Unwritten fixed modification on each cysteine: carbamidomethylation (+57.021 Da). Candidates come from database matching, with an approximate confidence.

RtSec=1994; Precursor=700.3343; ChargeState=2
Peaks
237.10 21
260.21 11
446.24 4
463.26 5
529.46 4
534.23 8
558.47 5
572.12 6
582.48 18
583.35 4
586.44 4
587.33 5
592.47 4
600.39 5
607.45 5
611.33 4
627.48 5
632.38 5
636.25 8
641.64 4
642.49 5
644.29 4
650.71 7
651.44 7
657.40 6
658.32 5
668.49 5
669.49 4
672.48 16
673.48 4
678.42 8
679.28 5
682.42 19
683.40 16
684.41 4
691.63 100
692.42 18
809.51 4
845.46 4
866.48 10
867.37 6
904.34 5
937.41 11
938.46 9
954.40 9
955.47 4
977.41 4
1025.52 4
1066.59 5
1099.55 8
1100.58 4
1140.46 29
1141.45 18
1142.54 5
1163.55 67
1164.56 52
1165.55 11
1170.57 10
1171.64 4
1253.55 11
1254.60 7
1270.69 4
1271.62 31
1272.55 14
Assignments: p-H2O++ (691.63); y11+ (1163.55); y11+ iso1 (1164.56); b11+ (1140.46); b2+ (237.10); y11++ (582.48); b11+ iso1 (1141.45); y2+ (260.21); b12+ (1253.55); y9+ (937.41); y8+ (866.48); b9+ (954.40); b7+ (678.42); b5+ (534.23); b12+ iso1 (1254.60); y8+ iso1 (867.37); b4+ (463.26); y10+ (1066.59); b9+ iso1 (955.47); y7+ (809.51); y4+ (446.24); b10+ (1025.52)
Putative peptide: [+42.0106]-GHPEAGSFEADLK
How sure: fair, 80%
Not ruled out: -
Measured neutral mass: 1398.654 Da

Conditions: Experimental condition: run type: standard; material: synthetic tryptic peptide pool. Instrument: Orbitrap Fusion ETD, CID. Low-resolution MS/MS; allow 0.5 m/z on fragment masses. The sample consists of synthetic peptides.